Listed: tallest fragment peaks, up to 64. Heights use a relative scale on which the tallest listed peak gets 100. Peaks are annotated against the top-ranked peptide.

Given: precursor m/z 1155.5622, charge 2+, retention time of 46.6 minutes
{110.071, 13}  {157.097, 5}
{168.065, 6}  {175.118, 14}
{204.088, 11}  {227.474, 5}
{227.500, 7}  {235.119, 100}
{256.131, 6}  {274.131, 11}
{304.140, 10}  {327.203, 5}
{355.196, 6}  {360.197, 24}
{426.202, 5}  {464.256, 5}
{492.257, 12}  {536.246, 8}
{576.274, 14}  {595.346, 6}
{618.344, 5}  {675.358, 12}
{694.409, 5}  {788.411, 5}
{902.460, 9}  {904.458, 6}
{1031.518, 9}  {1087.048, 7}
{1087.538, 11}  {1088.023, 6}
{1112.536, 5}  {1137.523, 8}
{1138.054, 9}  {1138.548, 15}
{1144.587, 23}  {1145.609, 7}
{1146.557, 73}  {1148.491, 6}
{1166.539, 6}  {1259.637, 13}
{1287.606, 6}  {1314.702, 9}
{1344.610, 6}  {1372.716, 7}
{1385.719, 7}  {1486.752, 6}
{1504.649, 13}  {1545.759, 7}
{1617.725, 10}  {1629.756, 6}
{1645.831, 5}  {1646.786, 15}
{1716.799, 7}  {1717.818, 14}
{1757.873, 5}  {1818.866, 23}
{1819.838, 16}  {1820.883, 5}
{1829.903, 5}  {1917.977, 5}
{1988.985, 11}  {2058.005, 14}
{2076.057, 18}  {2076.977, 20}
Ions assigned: {"175.12": "y(1) +R", "360.20": "y(3) +AN", "576.27": "y(5) +TD", "788.41": "y(7) +LV", "902.46": "y(8) +N", "1031.52": "y(9) +E", "1144.59": "y(10) +L", "1259.64": "y(11) +D", "1372.72": "y(12) +L", "1486.75": "y(13) +N", "1646.79": "y(14) +C[+57.0215]", "1717.82": "y(15) +A", "1818.87": "y(16) +T", "1988.99": "y(18) +AV", "1087.05": "y(20)(2+) +PS", "235.12": "b(2) +HP", "492.26": "b(5) +SAV", "1166.54": "b(11)", "1629.76": "y(14)-NH3", "2058.01": "y(19)-H2O", "304.14": "b(3)-H2O", "1146.56": "p-H2O(2+)", "256.13": "internal PSA", "327.20": "internal NLV", "355.20": "internal PSAV", "110.07": "H immonium"}
Assignment: HPSAVTAC[+57.0215]NLDLENLVTDANR (prob. 99%)
Modified residues: carbamidomethylation on C8 | Precursor mass error: +1.2 ppm | Backbone bonds with an ion: 16 of 20 | Residues whose order the peaks leave open: A4-V5, L15-V16, T17-D18, A19-N20

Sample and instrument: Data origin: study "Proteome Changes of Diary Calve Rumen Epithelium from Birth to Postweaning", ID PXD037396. Sample organism: Bos taurus. The sample: strain: Holstein; material: rumen epithelium. Proteolysis: trypsin. Instrument = Q Exactive HF; fragmentation = HCD.